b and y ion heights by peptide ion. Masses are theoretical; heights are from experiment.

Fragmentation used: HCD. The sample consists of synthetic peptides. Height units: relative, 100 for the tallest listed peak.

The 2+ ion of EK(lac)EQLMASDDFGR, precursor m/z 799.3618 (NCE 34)
175.119 19 y1+
232.140 7 y2+
330.166 28 b2+
379.209 52 y3+
459.209 10 b3+
494.236 22 y4+
495.234 4 b8++
570.261 4 y10++
587.267 3 b4+
609.263 7 y5+
610.261 5 b10++
696.295 37 y6+
700.351 4 b5+
767.332 69 y7+
898.372 100 y8+
1011.456 54 y9+
1139.515 30 y10+
1268.558 49 y11+

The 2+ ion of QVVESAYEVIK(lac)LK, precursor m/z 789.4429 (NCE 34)
147.113 24 y1+
228.134 87 b2+
260.197 23 y2+
327.203 26 b3+
456.245 6 b4+
460.313 100 y3+
573.397 56 y4+
614.314 2 b6+
672.465 38 y5+
725.414 4 y12++
801.508 45 y6+
906.420 3 b8+
964.571 57 y7+
1035.609 37 y8+
1118.573 6 b10+
1122.641 68 y9+
1251.683 61 y10+
1350.751 66 y11+
1449.820 2 y12+

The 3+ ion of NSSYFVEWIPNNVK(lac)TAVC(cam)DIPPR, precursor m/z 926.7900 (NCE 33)
175.119 26 y1+
202.082 12 b2+
272.172 10 y2+
289.114 2 b3+
369.224 100 y3+
452.178 3 b4+
482.309 44 y4+
597.336 10 y5+
599.246 6 b5+
698.314 5 b6+
827.357 4 b7+
1013.436 6 b8+
1126.520 6 b9+

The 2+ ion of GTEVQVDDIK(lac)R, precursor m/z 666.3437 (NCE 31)
159.076 33 b2+
175.119 27 y1+
288.119 69 b3+
359.690 2 y5++
375.235 16 y2+
387.187 22 b4+
473.254 1 y7++
488.319 24 y3+
515.246 6 b5+
522.788 2 y8++
603.346 29 y4+
614.314 4 b6+
718.373 79 y5+
817.441 95 y6+
844.368 1 b8+
945.500 100 y7+
957.452 1 b9+
1044.568 31 y8+
1173.611 5 y9+
1274.659 1 y10+

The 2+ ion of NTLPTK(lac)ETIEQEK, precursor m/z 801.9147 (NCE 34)
147.113 9 y1+
216.098 42 b2+
276.155 4 y2+
329.182 15 b3+
404.214 6 y3+
426.235 1 b4+
533.257 18 y4+
538.777 2 y8++
589.301 3 y9++
637.827 38 y10++
646.341 11 y5+
694.369 6 y11++
747.388 20 y6+
876.431 19 y7+
1076.547 17 y8+
1177.595 14 y9+
1274.647 100 y10+
1387.731 5 y11+

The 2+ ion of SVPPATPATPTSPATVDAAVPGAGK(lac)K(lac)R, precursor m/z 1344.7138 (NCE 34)
175.119 12 y1+
553.298 8 b6+
632.373 8 y4+
857.484 100 y7+
956.552 7 y8+
1098.627 31 y10+
1213.654 15 y11+
1251.664 64 y25++
1581.859 24 y15+
1866.992 36 y18+

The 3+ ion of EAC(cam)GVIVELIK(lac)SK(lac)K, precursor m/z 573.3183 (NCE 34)
147.113 19 y1+
201.087 6 b2+
317.692 8 y4++
347.229 34 y2+
374.234 11 y5++
418.139 5 b4+
434.261 70 y3+
630.292 44 b6+
634.377 100 y4+
747.461 58 y5+
860.545 36 y6+
989.588 30 y7+
1088.656 12 y8+

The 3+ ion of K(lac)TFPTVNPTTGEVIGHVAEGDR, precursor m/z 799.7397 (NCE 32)
175.119 39 y1+
290.146 4 y2+
302.171 96 b2+
347.167 23 y3+
373.708 1 b6++
392.191 12 y7++
420.702 11 y8++
449.239 70 b3+
476.210 8 y4+
477.244 6 y9++
479.256 1 b8++
526.778 1 y10++
529.779 3 b9++
546.292 4 b4+
547.247 43 y5+
591.299 7 y11++
608.814 4 b11++
619.810 4 y12++
646.315 30 y6+
670.334 13 y13++
720.857 3 y14++
746.408 4 b6+
769.384 65 y15++
783.374 25 y7+
826.405 49 y16++
840.396 68 y8+
860.451 8 b7+
875.940 12 y17++
876.452 18 b16++
926.463 13 y18++
953.480 29 y9+
961.505 3 b18++
974.990 100 y19++
1048.524 22 y20++
1052.548 16 y10+
1054.537 1 b20++
1058.552 1 b9+
1099.048 5 y21++
1159.599 4 b10+
1181.591 12 y11+
1216.621 1 b11+
1238.612 24 y12+
1339.660 12 y13+
1345.663 1 b12+
1440.708 7 y14+
1537.760 33 y15+
1651.803 4 y16+
1750.872 4 y17+
1751.896 2 b16+
1851.920 1 y18+

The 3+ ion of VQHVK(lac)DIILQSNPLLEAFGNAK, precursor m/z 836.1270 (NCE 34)
147.113 28 y1+
218.150 7 y2+
228.134 14 b2+
332.193 7 y3+
365.193 21 b3+
389.214 26 y4+
390.206 7 b6++
446.748 9 b7++
464.262 21 b4+
503.290 9 b8++
530.295 27 y10++
536.283 29 y5+
607.320 34 y6+
664.378 14 b5+
667.377 6 b11++
736.362 42 y7+
779.405 53 b6+
829.467 8 b14++
849.446 48 y8+
864.488 11 y16++
892.489 86 b7+
962.531 14 y9+
1005.573 100 b8+
1059.583 84 y10+
1118.657 31 b9+
1173.626 12 y11+
1260.658 20 y12+
1388.717 7 y13+

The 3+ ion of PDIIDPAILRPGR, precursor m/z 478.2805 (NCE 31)
175.119 6 y1+
213.087 33 b2+
232.140 1 y2+
299.693 1 y5++
326.171 10 b3+
329.193 4 y3+
356.235 1 y6++
391.753 1 y7++
439.255 1 b4+
440.280 100 y8++
497.793 12 y9++
554.282 2 b5+
554.335 17 y10++
598.378 1 y5+
601.351 1 b11++
610.877 18 y11++
668.391 19 y12++
711.462 1 y6+
722.372 1 b7+
782.500 1 y7+
879.552 2 y8+
994.579 1 y9+
1107.663 1 y10+

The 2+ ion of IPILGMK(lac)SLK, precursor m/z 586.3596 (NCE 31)
147.113 49 y1+
211.144 100 b2+
260.197 7 y2+
324.228 28 b3+
339.696 3 y5++
347.229 8 y3+
424.749 2 y7++
437.312 7 b4+
481.291 4 y8++
494.334 1 b5+
529.818 63 y9++
678.385 1 y5+
735.407 52 y6+
848.491 96 y7+
912.522 5 b8+
961.575 23 y8+
1058.628 22 y9+

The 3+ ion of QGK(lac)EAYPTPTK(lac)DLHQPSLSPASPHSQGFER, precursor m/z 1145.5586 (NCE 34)
175.119 25 y1+
386.203 22 b3+
515.246 14 b4+
723.342 11 y6+
846.399 11 b7+
957.454 31 y8+
1044.486 14 y9+
1044.500 14 b9+
1145.547 27 b10+
1212.576 51 y11+
1244.614 22 y22++
1299.608 21 y12+
1343.665 71 y24++
1412.692 9 y13+
1425.196 11 y25++
1460.715 13 y26++
1499.724 9 y14+
1596.776 100 y15+
1974.978 11 y18+

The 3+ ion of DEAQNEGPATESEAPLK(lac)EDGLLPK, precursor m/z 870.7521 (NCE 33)
147.113 24 y1+
244.166 100 y2+
245.077 80 b2+
316.114 15 b3+
357.250 16 y3+
444.173 15 b4+
527.355 21 y5+
558.215 9 b5+
591.342 53 y10++
642.382 15 y6+
687.258 22 b6+
771.425 16 y7+
971.541 22 y8+
1181.678 76 y10+
1252.715 22 y11+